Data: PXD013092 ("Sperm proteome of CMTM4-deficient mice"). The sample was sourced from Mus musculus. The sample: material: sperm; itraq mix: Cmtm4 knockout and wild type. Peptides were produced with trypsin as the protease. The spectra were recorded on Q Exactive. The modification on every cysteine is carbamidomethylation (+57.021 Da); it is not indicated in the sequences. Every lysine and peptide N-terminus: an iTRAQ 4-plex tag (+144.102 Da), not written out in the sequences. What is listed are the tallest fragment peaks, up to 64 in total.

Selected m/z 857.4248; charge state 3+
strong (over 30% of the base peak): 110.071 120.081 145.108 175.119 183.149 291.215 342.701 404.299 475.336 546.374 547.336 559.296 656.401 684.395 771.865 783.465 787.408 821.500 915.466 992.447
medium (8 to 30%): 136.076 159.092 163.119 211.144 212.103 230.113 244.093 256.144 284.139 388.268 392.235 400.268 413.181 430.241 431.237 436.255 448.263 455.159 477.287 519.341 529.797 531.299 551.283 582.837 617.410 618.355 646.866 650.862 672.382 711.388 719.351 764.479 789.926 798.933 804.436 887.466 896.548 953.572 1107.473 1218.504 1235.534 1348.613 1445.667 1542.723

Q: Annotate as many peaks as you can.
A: 559.296 [b4], 787.408 [b6], 992.447 [y8], 915.466 [b7], 120.081 [F immonium], 175.119 [y1], 771.865 [y13++], 145.108 [intact tag], 672.382 [b5], 136.076 [Y immonium], 1107.473 [y9], 431.237 [b3], 1542.723 [y13], 719.351 [y5], 1235.534 [y10], 1445.667 [y12], 531.299 [a4], 436.255 [internal QIPP], 887.466 [a7], 1218.504 [y10-NH3], 551.283 [internal PPLQD], 1348.613 [y11]

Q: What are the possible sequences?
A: ATNQLDQIPPLQDGSESYFFR
How sure: very strong

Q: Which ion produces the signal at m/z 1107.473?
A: The ion observed at m/z 1107.473 is y9. It represents the last 9 residues (DGSESYFFR), charge 1+.